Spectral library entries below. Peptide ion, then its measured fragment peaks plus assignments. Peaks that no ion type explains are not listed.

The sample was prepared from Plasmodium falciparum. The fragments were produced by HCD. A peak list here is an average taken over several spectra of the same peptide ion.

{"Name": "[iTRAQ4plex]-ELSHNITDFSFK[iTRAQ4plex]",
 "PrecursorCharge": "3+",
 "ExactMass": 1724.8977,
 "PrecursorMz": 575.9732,
 "peaks": [[102.055,4,"E immonium"],[110.072,30,"H immonium"],[145.109,18,"whole tag"],[187.145,3,"IT-CO internal"],[200.140,8,"NI-CO internal"],[207.114,3,"FS-CO internal"],[215.140,3,"IT internal"],[217.083,3,"TD internal"],[228.135,4,"NI internal"],[235.109,5,"FS internal"],[246.158,3,"a1"],[252.110,3,"HN internal"],[274.153,7,"b1"],[291.216,60,"y1"],[297.163,6,"b4-H2O^2"],[306.168,46,"b4^2"],[327.690,3,"y4-H2O^2"],[354.185,3,"b5-H2O^2"],[363.190,100,"b5^2"],[387.238,8,"b2"],[419.732,9,"b6^2"],[438.285,28,"y2"],[456.260,16,"b3-H2O"],[461.252,5,"b7-H2O^2"],[474.270,18,"b3"],[507.304,3,"y3-H2O"],[518.765,3,"b8-H2O^2"],[519.258,7,"b8-NH3^2"],[525.318,29,"y3"],[527.770,11,"b8^2"],[583.335,10,"a4"],[593.320,10,"b4-H2O"],[611.331,15,"b4"],[654.378,2,"y4-H2O"],[672.387,25,"y4"],[725.373,8,"b5"],[787.415,14,"y5"],[870.452,2,"y6-H2O"],[888.463,22,"y6"],[1001.547,3,"y7"]]}
ID confidence: very high

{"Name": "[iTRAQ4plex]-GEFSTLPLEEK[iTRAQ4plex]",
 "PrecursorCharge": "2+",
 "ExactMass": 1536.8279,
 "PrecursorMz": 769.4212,
 "peaks": [[145.109,11,"whole tag"],[174.135,3,"a1"],[183.149,4,"LP-CO internal"],[202.130,8,"b1"],[211.144,3,"LP internal"],[291.215,44,"y1"],[303.179,13,"a2"],[331.174,22,"b2"],[340.186,3,"PLE internal"],[402.247,16,"y2-H2O"],[420.258,27,"y2"],[450.249,14,"a3"],[478.243,35,"b3"],[531.290,8,"y3-H2O"],[537.279,4,"a4"],[547.264,19,"b4-H2O"],[549.301,17,"y3"],[565.275,14,"b4"],[638.329,4,"a5"],[648.312,35,"b5-H2O"],[662.385,7,"y4"],[666.323,16,"b5"],[741.428,5,"y5-H2O"],[751.412,8,"a6"],[759.438,100,"y5"],[761.392,18,"b6-H2O"],[779.407,14,"b6"],[872.523,15,"y6"],[973.571,7,"y7"],[1060.604,9,"y8"],[1207.675,4,"y9"]]}
ID confidence: very high

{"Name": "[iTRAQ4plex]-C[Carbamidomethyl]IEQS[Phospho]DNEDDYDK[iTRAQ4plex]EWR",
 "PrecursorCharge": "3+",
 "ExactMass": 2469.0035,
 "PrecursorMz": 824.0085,
 "peaks": [[102.055,38,"E immonium"],[136.076,100,"Y immonium"],[145.108,62,"whole tag"],[175.120,62,"y1"],[277.146,23,"a1"],[305.142,59,"b1"],[361.201,81,"y2"],[381.725,86,"y4^2"],[418.231,20,"b2"],[520.771,55,"y6^2"],[547.270,39,"b3"],[578.284,37,"y7^2"],[757.342,29,"y10^2"],[757.845,32,"y10^2 iso1"],[762.445,31,"y4"],[791.350,97,"prec-H3PO4^3"],[859.379,22,"b6-H3PO4"]]}
ID confidence: very high